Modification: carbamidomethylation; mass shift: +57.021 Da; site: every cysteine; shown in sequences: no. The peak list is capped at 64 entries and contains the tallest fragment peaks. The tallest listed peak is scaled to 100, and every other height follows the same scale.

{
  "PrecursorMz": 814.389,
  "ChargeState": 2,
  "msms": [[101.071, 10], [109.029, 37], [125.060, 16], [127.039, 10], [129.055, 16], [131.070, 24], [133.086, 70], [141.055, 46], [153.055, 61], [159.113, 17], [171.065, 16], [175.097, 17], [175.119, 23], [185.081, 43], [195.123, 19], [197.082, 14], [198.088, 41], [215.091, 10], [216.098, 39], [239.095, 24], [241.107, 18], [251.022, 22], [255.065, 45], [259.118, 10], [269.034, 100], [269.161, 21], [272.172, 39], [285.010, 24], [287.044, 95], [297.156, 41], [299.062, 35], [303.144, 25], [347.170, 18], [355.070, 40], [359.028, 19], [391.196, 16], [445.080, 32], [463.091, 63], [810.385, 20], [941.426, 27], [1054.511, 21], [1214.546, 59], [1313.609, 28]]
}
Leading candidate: GASVVCLMNNFYPR
Confidence: 99%
Mods: only the fixed ones
Formula: C71H110N20O20S2
Explained intensity: 25%
Backbone bonds with an ion: 8 of 13
Measured neutral mass: 1626.763 Da
Ions assigned:
ion	m/z
a2	101.071
y1	175.119
b3-H2O	198.088
b3	216.098
y2	272.172
b4-H2O	297.156
y6	810.385
y7	941.426
y8	1054.511
y9	1214.546
y10	1313.609

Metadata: Sample: Rattus norvegicus. Sample details: method: nanoLC-MS/MS, data-dependent acquisition, label-free. Enzymatic digestion was performed using trypsin.